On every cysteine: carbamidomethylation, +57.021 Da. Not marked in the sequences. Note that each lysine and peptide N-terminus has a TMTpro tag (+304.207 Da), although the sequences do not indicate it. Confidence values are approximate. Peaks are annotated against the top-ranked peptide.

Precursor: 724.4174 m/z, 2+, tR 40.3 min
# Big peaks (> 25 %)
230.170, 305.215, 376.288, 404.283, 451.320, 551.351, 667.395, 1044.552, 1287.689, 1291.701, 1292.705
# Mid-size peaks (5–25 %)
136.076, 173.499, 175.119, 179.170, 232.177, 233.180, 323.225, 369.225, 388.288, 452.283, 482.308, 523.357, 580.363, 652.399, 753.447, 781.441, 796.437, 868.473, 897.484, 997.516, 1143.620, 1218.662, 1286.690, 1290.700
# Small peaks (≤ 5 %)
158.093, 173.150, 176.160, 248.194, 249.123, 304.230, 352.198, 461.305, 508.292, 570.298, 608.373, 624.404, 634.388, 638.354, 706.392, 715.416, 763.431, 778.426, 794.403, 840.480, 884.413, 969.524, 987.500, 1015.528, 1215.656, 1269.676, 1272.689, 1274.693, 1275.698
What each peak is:
ion	m/z
int(FT)	249.123
tag ion	305.215
a1	376.288
b1	404.283
y1	451.320
a2	523.357
b2	551.351
y2	580.363
a3	624.404
b3-H2O	634.388
b3	652.399
y3	667.395
prec-H2O²⁺	715.416
a4	753.447
b4-H2O	763.431
y4-H2O	778.426
b4	781.441
y4	796.437
a5	840.480
b5	868.473
y5	897.484
a6	969.524
b6	997.516
y6	1044.552
Best match: VFTESEK - firm, 99%
Modified residues: only the fixed ones
Elemental formula: C53[13C]14H108N10[15N]4O20
Monoisotopic mass: 1446.8215 Da
Precursor error: -0.9 ppm
Species: Rattus norvegicus
Order not shown by the fragments: none

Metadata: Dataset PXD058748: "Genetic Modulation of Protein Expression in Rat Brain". Source species: Rattus norvegicus. The sample: material: whole brain. For digestion, trypsin was used. Tandem mass spectra were obtained on Orbitrap Fusion by means of HCD fragmentation.